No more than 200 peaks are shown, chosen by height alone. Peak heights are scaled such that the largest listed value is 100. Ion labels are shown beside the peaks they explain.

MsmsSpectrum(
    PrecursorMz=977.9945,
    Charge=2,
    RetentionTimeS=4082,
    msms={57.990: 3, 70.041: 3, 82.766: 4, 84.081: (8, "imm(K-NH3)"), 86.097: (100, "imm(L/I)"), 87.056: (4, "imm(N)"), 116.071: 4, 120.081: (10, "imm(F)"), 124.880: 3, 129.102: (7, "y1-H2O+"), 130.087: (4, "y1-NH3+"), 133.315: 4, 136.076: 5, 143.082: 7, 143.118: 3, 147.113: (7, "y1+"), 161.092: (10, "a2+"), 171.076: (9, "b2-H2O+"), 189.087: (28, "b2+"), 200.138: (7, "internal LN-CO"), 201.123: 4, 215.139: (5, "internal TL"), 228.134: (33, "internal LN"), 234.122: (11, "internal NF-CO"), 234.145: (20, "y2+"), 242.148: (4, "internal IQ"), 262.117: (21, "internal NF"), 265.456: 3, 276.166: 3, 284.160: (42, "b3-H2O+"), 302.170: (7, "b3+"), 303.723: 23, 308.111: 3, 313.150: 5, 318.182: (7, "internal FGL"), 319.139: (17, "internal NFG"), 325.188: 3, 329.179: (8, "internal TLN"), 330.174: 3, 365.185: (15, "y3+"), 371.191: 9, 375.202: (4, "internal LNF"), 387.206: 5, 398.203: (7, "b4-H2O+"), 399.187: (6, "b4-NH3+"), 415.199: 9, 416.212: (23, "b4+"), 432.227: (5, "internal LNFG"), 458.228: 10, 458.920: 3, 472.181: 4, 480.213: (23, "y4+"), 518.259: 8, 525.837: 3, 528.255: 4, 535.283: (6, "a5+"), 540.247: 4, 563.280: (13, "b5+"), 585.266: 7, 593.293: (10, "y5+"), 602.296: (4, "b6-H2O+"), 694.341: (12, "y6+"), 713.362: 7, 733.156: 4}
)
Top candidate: STLNFGLATDIQTLDMSK
Assignment confidence: very high
Elemental formula: C84H139N21O30S
Theoretical neutral mass: 1953.9717 Da
Error: +1.4 ppm
Intensity explained: 76%
Measured neutral mass: 1953.974 Da
Residues whose order the peaks leave open: S1-T2, G6-Q12

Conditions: Species: Fructobacillus tropaeoli. Conditions of this sample: strain: CRL 2034; material: cell-free extract; medium: MRSf; time: 24 h growth; extract: size-exclusion chromatography selenium peak fraction, trypsin digest. The enzyme used for digestion was trypsin. Instrument and fragmentation method: Q Exactive HF, HCD.